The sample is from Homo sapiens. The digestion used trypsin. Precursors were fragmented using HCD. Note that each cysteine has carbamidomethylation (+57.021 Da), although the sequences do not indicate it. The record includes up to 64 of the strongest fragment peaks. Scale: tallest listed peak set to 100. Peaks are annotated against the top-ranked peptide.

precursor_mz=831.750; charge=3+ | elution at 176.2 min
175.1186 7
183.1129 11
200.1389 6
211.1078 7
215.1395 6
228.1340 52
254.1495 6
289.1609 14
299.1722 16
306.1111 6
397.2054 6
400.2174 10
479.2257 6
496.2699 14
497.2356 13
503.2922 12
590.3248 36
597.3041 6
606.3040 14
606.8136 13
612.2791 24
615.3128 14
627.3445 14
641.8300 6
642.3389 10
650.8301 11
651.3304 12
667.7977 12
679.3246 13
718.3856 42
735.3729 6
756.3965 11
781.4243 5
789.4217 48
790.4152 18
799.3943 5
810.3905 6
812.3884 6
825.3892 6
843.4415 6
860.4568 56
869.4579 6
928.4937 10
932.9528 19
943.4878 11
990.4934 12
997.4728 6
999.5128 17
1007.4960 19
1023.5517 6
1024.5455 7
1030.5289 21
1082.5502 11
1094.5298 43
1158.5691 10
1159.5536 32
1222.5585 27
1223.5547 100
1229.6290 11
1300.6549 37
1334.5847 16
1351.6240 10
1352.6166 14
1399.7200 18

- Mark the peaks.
  y1 +R = 175.1186, y2 +N = 289.1609, y4 +TL = 503.2922, y5 +S = 590.3248, y6 +Q = 718.3856, y7 +A = 789.4217, y8 +A = 860.4568, y9 +M(+15.99) = 1007.4960, y10 +S = 1094.5298, y11++ +V = 597.3041, b2 +IT = 215.1395, b8 = 781.4243, b9 +F = 928.4937, b10 +A = 999.5128, b12 +TE = 1229.6290, b12++ = 615.3128, b13 +A = 1300.6549, b13++ = 650.8301, b14 +V = 1399.7200, y8-NH3 = 843.4415, y10-CH4SO = 1030.5289, b11-H2O = 1082.5502, b12-H2O++ = 606.3040, b13-H2O++ = 641.8300, internal LN-CO = 200.1389, internal LN = 228.1340, internal SM(+15.99)A = 306.1111, b13++ 13C = 651.3304

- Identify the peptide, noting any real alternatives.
  ITISTHGAFATEAVSM(+15.99)AAQSTLNR (confidence 0.99)

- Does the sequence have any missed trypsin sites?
  Count: 0.

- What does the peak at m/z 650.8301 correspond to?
  Ion: b13++. m/z: 650.8301. Corresponds to the first 13 residues (ITISTHGAFATEA), charge 2+.

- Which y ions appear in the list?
  y1, y2, y4, y5, y6, y7, y8, y9, y10 and y11.